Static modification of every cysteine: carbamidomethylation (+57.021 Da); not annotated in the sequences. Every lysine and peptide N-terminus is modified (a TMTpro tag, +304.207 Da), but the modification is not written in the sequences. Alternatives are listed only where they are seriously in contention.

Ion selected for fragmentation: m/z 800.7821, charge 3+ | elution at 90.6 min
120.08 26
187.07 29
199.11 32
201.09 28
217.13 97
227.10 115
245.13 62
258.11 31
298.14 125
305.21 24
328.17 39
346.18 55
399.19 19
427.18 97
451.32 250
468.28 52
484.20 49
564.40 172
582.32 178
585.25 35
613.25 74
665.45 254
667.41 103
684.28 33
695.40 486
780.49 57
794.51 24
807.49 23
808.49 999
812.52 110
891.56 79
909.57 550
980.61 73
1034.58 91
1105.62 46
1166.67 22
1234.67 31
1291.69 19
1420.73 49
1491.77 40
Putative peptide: YNILPEAEGEAPFTLK 99%
Molecular formula: C99[13C]14H176N20[15N]4O32
Precursor mass error: +0.5 ppm
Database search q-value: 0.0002
Neutral mass: 2399.324 Da
Peak assignments:
120.08 26 F immonium
187.07 29 internal EG
199.11 32 internal PE-CO
201.09 28 internal EA
217.13 97 internal PF-CO
227.10 115 internal PE
245.13 62 internal PF
258.11 31 internal AEG
298.14 125 internal PEA
305.21 24 tag ion
328.17 39 internal PFT-H2O
346.18 55 internal PFT
399.19 19 ?
427.18 97 internal PEAE
451.32 250 y1
468.28 52 b1
484.20 49 internal PEAEG
564.40 172 y2
582.32 178 b2
585.25 35 ?
613.25 74 internal PEAEGE
665.45 254 y3
667.41 103 a3
684.28 33 ?
695.40 486 b3
780.49 57 a4
794.51 24 y4-H2O
807.49 23 ?
808.49 999 b4
812.52 110 y4
891.56 79 y5-H2O
909.57 550 y5
980.61 73 y6
1034.58 91 b6
1105.62 46 b7
1166.67 22 y8
1234.67 31 b8
1291.69 19 b9
1420.73 49 b10
1491.77 40 b11

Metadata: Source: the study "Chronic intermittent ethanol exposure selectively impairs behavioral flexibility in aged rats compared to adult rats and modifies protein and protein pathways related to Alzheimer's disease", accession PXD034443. Source species: Rattus norvegicus. Experimental condition: material: hippocampus; time: aged (70 weeks old at start); tmt mix: ethanol gavage and water gavage rats; fraction: 4. Protease used: trypsin. Data were collected on Q Exactive HF.